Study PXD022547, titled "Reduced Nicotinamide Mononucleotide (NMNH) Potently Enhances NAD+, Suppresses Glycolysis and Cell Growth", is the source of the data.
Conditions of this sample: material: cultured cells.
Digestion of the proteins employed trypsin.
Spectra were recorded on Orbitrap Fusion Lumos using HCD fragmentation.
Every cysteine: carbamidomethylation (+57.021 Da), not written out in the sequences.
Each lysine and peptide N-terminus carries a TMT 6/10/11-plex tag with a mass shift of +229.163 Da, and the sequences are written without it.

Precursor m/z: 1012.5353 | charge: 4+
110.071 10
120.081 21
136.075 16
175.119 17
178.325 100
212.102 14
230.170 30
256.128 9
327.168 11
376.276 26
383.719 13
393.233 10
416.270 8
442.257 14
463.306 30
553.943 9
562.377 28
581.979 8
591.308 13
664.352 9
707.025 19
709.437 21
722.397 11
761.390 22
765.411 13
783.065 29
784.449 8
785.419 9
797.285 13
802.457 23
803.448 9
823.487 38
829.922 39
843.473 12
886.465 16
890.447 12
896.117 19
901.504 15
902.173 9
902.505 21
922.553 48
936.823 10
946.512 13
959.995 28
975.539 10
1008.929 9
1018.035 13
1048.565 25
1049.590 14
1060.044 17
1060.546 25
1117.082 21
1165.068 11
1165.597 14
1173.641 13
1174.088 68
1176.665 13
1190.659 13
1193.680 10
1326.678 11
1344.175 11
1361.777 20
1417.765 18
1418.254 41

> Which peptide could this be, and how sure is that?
{"KQGSTTDNACHLFAELDPNQPASAIVNFVSK": 0.99}

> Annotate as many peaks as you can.
110.071 immonium H
120.081 immonium F
212.102 internal PN
230.170 cleaved tag
256.128 internal PAS
327.168 internal PASA
376.276 y1
463.306 y2
562.377 y3
591.308 b12^3+
707.025 b15^3+
709.437 y4
761.390 b10^2+
783.065 b17^3+
802.457 y13^2+
823.487 y5
829.922 b11^2+
886.465 b12^2+
896.117 b20^3+
922.553 y6
959.995 b13^2+
1060.044 b15^2+
1060.546 b15^2+ isotope
1165.068 b17-H2O^2+
1165.597 b17-NH3^2+
1174.088 b17^2+
1176.665 b7
1361.777 y11

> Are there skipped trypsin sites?
1 altogether: after K1.

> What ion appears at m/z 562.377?
For m/z 562.377, the assignment is y3: the last 3 residues (VSK), charge 1+.